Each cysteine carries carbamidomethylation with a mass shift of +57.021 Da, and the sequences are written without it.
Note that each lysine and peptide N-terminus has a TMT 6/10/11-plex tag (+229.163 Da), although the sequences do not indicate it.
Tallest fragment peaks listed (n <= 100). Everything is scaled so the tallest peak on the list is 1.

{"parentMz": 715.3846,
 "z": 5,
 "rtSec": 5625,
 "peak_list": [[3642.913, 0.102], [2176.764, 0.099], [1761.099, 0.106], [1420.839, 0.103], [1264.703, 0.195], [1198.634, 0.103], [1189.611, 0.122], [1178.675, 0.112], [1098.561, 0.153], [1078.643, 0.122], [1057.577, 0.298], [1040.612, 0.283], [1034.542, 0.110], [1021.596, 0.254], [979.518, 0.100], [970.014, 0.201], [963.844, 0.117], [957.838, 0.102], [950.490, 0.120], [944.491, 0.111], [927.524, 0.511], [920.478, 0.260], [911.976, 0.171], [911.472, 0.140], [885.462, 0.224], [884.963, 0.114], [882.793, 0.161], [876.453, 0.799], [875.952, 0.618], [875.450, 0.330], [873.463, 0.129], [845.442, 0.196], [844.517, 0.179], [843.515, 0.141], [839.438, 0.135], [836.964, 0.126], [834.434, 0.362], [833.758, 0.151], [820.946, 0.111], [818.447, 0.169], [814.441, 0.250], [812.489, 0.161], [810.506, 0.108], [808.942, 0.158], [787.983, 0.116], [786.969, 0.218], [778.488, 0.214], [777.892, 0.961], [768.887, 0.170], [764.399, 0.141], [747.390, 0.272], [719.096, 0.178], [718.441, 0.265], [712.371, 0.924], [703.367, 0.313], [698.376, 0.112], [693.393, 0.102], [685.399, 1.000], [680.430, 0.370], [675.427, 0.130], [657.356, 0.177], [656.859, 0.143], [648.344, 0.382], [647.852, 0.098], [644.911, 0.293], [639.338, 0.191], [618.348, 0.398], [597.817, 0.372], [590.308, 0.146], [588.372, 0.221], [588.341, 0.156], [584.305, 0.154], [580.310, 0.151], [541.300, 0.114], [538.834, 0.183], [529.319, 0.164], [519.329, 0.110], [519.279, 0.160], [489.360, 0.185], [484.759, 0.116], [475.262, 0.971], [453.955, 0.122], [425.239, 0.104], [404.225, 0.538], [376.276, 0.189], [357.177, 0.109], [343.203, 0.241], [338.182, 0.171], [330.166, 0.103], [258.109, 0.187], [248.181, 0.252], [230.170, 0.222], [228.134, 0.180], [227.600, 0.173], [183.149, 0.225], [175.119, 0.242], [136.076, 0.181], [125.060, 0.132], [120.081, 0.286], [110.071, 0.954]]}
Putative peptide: EGISQEALHTQMLTAVQEISHLIEPLASAAR
ID confidence: secure, 99%
Alternatives: none in contention
Elemental formula: C152[13C]4H259N42[15N]O50S
Precursor mass error: -0.1 ppm
Share of listed intensity explained: 60%
Bonds covered: 23 of 30
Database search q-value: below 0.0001
From protein: Talin-1 (Tln1, P26039)
Neutral mass: 3571.887 Da
Residues the ladder does not order: E1-I3, S4-E6, Q17-E18, S28-A30
Ion assignments: 110.071 = imm(H); 175.119 = y(1); 228.134 = int(VQ); 230.170 = intact tag; 258.109 = int(QE); 330.166 = int(EIS); 338.182 = int(ISH); 343.203 = y(7)++; 357.177 = int(VQE); 404.225 = y(4); 475.262 = y(5); 529.319 = b(3); 588.341 = y(6); 597.817 = b(9)++; 639.338 = b(10)-H2O++; 648.344 = b(10)++; 685.399 = y(7); 703.367 = b(11)-H2O++; 712.371 = b(11)++; 768.887 = b(12)-H2O++; 777.892 = b(12)++; 808.942 = y(15)-H2O++; 814.441 = y(8); 834.434 = b(13)++; 839.438 = y(23)+++; 873.463 = b(6); 875.952 = b(14)-H2O++; 876.453 = b(14)-NH3++; 882.793 = b(22)+++; 884.963 = b(14)++; 885.462 = b(14)++ isotope; 911.472 = b(15)-H2O++; 911.976 = b(15)-NH3++; 920.478 = b(15)++; 927.524 = y(9); 944.491 = b(7); 970.014 = b(16)++; 1040.612 = y(10); 1057.577 = b(8); 1098.561 = b(18)++; 1189.611 = b(20)-H2O++; 1198.634 = b(20)++; 1264.703 = y(12)

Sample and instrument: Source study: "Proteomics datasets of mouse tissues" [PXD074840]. Source organism: Mus musculus. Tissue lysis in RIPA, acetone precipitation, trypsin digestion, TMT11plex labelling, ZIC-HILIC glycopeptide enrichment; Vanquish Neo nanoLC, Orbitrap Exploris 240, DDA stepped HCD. Conditions of this sample: strain: C57BL/6N; sex: male and female mixed in TMT set. Cleaved with trypsin. Measured on Orbitrap Exploris 240 (HCD).